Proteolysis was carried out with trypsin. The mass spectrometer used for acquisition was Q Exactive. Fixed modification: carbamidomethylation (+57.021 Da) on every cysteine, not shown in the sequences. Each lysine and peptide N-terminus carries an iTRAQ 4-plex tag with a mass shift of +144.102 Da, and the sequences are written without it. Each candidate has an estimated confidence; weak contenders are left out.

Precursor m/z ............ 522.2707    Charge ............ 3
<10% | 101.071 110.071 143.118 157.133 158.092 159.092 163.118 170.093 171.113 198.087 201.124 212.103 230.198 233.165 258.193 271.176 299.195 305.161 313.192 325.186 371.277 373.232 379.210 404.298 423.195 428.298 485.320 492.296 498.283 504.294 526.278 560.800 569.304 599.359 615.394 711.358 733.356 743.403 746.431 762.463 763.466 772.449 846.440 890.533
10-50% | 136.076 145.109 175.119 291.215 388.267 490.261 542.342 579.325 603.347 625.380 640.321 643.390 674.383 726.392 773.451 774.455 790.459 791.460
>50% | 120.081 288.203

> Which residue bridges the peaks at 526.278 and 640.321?
A residue mass of 114.043, that of asparagine (N), matches the observed gap of 114.043.

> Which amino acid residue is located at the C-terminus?
It is arginine (R).

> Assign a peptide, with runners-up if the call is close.
SFFNAQFGSLFR - 99%

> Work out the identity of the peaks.
101.071 is Q immonium; 120.081 is F immonium; 145.109 is intact tag; 158.092 is y1-NH3; 175.119 is y1; 305.161 is y2-NH3; 379.210 is b2; 498.283 is a3; 504.294 is y4-H2O; 526.278 is b3; 579.325 is y5; 640.321 is b4; 711.358 is b5; 726.392 is y6

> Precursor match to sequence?
The error is -3.4 ppm relative to the theoretical m/z of 522.2725.

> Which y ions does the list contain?
y1, y5 and y6.

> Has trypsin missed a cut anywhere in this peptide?
No, none.